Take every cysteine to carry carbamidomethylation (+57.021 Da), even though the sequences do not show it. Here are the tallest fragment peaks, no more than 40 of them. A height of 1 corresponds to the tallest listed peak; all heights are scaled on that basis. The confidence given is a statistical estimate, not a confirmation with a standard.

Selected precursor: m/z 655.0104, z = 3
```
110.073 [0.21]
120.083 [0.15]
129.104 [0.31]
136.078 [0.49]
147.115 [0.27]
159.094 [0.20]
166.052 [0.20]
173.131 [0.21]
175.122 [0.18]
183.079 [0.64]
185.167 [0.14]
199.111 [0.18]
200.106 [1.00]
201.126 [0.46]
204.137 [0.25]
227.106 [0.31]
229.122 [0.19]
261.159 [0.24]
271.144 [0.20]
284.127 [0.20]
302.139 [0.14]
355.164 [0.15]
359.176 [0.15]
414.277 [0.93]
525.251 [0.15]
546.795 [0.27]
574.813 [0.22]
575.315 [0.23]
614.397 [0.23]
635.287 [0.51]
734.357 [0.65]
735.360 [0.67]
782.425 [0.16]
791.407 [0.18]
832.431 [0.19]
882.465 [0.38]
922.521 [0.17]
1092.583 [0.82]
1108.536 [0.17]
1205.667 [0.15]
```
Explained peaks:
129.104 y1-18
136.078 Imm-Y
147.115 y1
159.094 Imm-W
183.079 b2-17
200.106 b2
201.126 int(DI-28)
229.122 int(DI)
261.159 y2
271.144 b3
284.127 int(AET-18)
302.139 int(AET)
359.176 int(TAW)
546.795 y9(2+)
782.425 y13(2+)
882.465 y15(2+)
1092.583 y9
1205.667 y10
Best match: AQAETAWLPNKTDIYNK (prob. 90%)
Mass error: +12.6 ppm | Cleavages seen: 7 of 16 | Peptide ends: one end was not made by the enzyme

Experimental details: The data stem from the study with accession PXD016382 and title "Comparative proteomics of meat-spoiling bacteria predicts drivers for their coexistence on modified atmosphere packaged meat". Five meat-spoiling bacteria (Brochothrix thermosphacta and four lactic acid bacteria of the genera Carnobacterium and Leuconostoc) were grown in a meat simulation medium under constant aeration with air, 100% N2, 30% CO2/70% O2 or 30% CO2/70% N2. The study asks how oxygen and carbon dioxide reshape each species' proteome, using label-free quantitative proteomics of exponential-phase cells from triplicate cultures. Experimental condition: material: bacterial cells; medium: meat simulation medium; time: exponential growth phase. Proteolytic enzyme: trypsin. Instrument: Q Exactive HF-X, HCD.